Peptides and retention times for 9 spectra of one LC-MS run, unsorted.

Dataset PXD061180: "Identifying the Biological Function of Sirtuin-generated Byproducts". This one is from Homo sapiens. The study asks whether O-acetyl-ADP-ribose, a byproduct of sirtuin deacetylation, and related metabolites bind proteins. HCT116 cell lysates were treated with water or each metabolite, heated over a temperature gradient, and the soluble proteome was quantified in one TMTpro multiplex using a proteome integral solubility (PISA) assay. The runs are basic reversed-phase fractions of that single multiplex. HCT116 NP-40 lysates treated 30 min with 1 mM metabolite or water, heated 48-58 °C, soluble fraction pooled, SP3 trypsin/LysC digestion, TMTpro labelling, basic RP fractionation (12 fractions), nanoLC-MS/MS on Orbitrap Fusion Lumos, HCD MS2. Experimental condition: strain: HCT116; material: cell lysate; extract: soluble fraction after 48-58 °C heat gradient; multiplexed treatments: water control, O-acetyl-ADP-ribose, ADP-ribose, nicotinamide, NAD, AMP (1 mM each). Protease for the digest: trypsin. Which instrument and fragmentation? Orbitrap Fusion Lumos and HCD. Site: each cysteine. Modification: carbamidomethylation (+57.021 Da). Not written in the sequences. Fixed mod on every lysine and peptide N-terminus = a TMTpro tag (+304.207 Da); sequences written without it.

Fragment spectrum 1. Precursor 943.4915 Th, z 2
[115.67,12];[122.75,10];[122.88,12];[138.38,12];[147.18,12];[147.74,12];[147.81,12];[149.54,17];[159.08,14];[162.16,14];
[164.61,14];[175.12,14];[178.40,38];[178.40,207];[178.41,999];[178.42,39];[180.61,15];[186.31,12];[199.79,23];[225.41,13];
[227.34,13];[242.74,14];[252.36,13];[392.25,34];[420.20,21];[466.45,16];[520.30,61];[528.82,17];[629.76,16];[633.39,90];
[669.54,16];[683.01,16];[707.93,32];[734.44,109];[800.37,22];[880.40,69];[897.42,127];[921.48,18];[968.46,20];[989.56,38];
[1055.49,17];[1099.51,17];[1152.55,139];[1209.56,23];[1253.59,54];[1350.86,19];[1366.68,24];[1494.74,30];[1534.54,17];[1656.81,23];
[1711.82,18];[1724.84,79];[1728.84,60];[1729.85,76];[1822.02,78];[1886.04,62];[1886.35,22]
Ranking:
  SGALTPSAPPGPEMNR (0.99)
Annotation: 175.12 y1, 392.25 b1, 420.20 y3, 520.30 b3, 633.39 b4, 734.44 b5, 800.37 y7, 880.40 y8-17, 897.42 y8, 968.46 y9, 989.56 b8, 1055.49 y10, 1152.55 y11, 1253.59 y12, 1366.68 y13, 1494.74 y15
tR = 23.7 min

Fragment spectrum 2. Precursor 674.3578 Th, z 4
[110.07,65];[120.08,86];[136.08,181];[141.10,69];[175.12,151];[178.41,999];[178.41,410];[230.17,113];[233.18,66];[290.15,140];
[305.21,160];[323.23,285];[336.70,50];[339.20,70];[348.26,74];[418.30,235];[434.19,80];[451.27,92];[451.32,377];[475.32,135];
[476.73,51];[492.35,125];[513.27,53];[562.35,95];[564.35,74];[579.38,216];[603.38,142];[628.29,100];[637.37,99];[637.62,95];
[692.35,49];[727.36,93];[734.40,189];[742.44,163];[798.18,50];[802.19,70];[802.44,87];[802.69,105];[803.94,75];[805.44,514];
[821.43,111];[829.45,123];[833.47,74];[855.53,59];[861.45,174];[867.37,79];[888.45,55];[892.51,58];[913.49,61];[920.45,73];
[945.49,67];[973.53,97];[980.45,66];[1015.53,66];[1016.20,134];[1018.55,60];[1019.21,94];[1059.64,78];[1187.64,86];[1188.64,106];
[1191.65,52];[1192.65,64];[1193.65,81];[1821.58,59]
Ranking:
  LGQSDPAPLQHQ(+0.98)M(+15.99)DIYQK (0.90)
  LGQSDPAPLQ(+0.98)HQM(+15.99)DIYQK (0.05)
The fragments leave the site open.
Annotation, taking the likeliest candidate: 110.07 Imm-H, 136.08 Imm-Y, 305.21 whole tag, 339.20 int. PLQ, 418.30 b1, 451.32 y1, 475.32 b2, 562.35 y2-17, 579.38 y2, 603.38 b3, 692.35 y8^2, 742.44 y3, 805.44 b5, 829.45 y11-64^2, 855.53 y4, 861.45 y11^2, 888.45 y12-17^2, 913.49 y13-64^2, 920.45 b14^2, 945.49 y13^2, 973.53 b7
tR = 36.5 min

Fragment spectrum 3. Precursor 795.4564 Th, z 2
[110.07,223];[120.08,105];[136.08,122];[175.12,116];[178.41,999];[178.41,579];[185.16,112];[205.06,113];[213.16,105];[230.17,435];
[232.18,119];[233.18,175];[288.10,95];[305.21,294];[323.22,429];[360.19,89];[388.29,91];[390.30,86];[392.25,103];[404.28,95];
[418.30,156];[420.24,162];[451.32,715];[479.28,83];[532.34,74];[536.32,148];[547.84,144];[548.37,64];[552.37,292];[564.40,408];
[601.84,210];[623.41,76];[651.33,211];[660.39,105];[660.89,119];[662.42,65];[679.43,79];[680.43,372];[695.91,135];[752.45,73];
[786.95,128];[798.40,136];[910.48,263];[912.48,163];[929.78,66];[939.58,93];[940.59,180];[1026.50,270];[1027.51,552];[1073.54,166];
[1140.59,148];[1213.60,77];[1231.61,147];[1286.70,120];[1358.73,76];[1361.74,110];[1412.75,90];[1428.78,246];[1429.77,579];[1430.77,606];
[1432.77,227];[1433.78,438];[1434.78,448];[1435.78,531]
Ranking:
  SSGDFLDLK (0.99)
Annotation: 120.08 Imm-F, 305.21 whole tag, 392.25 b1, 451.32 y1, 479.28 b2, 564.40 y2, 651.33 b4, 679.43 y3, 798.40 b5, 939.58 y5, 1026.50 b7
tR = 55.7 min

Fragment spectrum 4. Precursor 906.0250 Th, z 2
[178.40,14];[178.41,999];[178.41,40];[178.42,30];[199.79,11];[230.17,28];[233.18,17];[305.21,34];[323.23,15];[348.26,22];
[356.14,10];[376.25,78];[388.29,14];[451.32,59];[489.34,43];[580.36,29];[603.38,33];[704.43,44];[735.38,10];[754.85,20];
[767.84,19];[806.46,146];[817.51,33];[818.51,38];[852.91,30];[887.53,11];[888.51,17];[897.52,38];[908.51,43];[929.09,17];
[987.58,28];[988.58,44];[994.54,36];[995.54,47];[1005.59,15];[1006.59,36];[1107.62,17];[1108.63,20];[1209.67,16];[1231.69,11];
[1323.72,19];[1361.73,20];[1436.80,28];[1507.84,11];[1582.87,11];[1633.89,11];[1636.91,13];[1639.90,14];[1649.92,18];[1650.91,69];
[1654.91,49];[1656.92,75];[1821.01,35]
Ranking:
  ALNTLSTPEEK (0.99)
Annotation: 305.21 whole tag, 348.26 a1, 356.14 int. PEE, 376.25 b1, 451.32 y1, 489.34 b2, 580.36 y2, 603.38 b3, 704.43 b4, 806.46 y4, 817.51 b5, 987.58 b7-18, 994.54 y6, 1005.59 b7, 1107.62 y7, 1108.63 y7+i, 1231.69 b9
tR = 33.7 min

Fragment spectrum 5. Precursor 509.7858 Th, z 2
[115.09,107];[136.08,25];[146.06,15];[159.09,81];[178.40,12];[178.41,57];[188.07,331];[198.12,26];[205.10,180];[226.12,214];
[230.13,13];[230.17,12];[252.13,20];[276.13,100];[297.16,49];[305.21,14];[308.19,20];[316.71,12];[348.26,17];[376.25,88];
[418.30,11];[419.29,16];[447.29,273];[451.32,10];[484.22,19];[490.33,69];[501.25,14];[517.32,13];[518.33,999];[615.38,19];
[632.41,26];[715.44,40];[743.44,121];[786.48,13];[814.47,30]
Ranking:
  AAAPQAW (0.99)
Annotation: 159.09 Imm-W, 198.12 int. PQ-28, 205.10 y1, 226.12 int. PQ, 276.13 y2, 297.16 int. APQ, 305.21 whole tag, 348.26 a1, 376.25 b1, 419.29 a2, 447.29 b2, 484.22 y4-17, 490.33 a3, 501.25 y4, 518.33 b3, 615.38 b4, 715.44 a5, 743.44 b5, 786.48 a6, 814.47 b6
tR = 26.1 min

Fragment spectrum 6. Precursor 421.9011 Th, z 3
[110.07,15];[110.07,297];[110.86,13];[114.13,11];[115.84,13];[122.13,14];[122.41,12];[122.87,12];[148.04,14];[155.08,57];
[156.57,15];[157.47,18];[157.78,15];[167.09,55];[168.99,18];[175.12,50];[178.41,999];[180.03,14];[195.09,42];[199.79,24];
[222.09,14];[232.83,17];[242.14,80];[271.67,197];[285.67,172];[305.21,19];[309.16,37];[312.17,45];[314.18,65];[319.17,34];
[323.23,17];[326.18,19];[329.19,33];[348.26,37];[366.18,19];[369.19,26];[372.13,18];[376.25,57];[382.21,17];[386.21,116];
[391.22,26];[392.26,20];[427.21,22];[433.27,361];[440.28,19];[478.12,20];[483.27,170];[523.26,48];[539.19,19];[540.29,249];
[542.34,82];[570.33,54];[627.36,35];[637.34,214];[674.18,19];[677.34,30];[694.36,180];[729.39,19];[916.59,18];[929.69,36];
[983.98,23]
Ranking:
  AGHGPGPGPGR (0.99)
Annotation: 110.07 Imm-H, 155.08 int. GP, 167.09 int. GH-28, 175.12 y1, 195.09 int. GH, 242.14 y5^2, 285.67 b3^2, 305.21 whole tag, 309.16 int. GPGP, 312.17 y3-17, 314.18 b4^2, 319.17 y7^2, 329.19 y3, 348.26 a1, 369.19 y4-17, 376.25 b1, 382.21 b6-18^2, 386.21 y4, 391.22 b6^2, 433.27 b2, 483.27 y5, 523.26 y6-17, 540.29 y6, 542.34 a3, 570.33 b3, 627.36 b4, 637.34 y7, 677.34 y8-17, 694.36 y8
tR = 8.0 min

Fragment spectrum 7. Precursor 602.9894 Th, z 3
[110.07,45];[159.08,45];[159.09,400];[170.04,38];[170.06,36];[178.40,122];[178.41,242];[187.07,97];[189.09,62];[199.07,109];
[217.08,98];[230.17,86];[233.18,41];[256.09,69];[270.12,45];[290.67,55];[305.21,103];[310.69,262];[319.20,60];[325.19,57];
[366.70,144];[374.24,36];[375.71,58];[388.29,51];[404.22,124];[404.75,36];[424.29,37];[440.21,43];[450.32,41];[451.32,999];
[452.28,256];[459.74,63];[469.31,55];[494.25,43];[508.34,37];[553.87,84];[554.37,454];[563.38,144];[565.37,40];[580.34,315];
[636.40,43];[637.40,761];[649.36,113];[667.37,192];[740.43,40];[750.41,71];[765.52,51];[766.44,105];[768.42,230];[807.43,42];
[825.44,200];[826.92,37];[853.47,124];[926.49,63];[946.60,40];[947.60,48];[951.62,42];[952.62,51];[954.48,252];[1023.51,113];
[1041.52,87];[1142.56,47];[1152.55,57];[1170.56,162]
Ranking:
  FQSTGESEWK (0.99)
Annotation: 159.08 int. TG, 159.09 Imm-W, 187.07 int. GE, 189.09 int. ST, 199.07 int. ES-18, 217.08 int. ES, 305.21 whole tag, 310.69 y2-17^2, 319.20 y2^2, 424.29 a1, 451.32 y1, 452.28 b1, 580.34 b2, 637.40 y2, 649.36 b3-18, 667.37 b3, 740.43 a4, 750.41 b4-18, 766.44 y3, 768.42 b4, 807.43 b5-18, 825.44 b5, 853.47 y4, 926.49 a6, 954.48 b6, 1023.51 b7-18, 1041.52 b7, 1142.56 a8, 1152.55 b8-18, 1170.56 b8
tR = 32.0 min

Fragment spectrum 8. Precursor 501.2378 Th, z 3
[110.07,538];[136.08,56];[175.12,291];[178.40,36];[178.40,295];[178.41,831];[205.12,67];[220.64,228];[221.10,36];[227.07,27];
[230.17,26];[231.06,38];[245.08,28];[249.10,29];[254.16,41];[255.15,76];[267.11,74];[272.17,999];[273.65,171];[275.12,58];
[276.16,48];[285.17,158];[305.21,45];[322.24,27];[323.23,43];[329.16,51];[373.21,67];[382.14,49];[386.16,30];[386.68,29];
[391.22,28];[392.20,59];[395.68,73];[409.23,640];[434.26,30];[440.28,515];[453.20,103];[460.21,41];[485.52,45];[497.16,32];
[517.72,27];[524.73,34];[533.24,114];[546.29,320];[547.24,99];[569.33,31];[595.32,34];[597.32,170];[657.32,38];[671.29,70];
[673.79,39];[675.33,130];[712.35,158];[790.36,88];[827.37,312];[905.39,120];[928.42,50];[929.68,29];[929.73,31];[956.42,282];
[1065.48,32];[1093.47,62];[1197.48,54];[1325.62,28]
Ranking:
  YEDDEHHPR (0.99)
Annotation: 110.07 Imm-H, 136.08 Imm-Y, 175.12 y1, 205.12 y3^2, 227.07 int. ED-18, 231.06 int. DD, 245.08 int. ED, 249.10 int. EH-18, 254.16 y2-18, 255.15 y2-17, 267.11 int. EH, 272.17 y2, 273.65 y4^2, 275.12 int. HH, 305.21 whole tag, 329.16 y5-18^2, 382.14 int. DEH, 386.68 y6-18^2, 391.22 y3-18, 392.20 y3-17, 395.68 y6^2, 409.23 y3, 440.28 a1, 453.20 y7^2, 497.16 int. DDEH, 517.72 y8^2, 546.29 y4, 547.24 b6^2, 569.33 a2, 597.32 b2, 657.32 y5-18, 675.33 y5, 712.35 b3, 790.36 y6, 827.37 b4, 905.39 y7, 928.42 a5, 956.42 b5, 1065.48 a6, 1093.47 b6
tR = 9.2 min

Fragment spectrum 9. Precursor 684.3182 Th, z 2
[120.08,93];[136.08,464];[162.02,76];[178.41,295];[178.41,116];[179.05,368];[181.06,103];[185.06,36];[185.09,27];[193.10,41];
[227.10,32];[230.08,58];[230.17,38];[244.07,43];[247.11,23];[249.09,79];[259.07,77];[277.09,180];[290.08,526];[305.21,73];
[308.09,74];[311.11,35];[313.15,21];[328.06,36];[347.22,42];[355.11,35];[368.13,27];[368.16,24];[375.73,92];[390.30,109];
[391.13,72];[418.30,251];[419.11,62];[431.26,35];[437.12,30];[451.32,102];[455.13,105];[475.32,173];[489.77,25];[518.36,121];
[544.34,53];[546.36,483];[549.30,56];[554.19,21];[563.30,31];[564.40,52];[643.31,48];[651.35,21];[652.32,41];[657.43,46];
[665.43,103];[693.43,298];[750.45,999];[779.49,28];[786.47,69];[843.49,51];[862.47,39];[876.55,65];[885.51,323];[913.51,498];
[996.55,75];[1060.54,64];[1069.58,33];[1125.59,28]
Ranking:
  IGAFGYM(+15.99)EC (0.99)
Annotation: 120.08 Imm-F, 136.08 Imm-Y, 179.05 y1, 249.09 int. M(+15.99)E-28, 259.07 int. M(+15.99)E-18, 277.09 int. M(+15.99)E, 290.08 y2-18, 305.21 whole tag, 308.09 y2, 311.11 int. YM(+15.99), 368.13 int. GYM(+15.99), 368.16 int. FGY, 390.30 a1, 391.13 y3-64, 418.30 b1, 437.12 y3-18, 455.13 y3, 475.32 b2, 518.36 a3, 546.36 b3, 554.19 y4-64, 652.32 p-64^2, 665.43 a4, 693.43 b4, 750.45 b5, 885.51 a6, 913.51 b6, 996.55 b7-64, 1060.54 b7, 1125.59 b8-64
tR = 45.7 min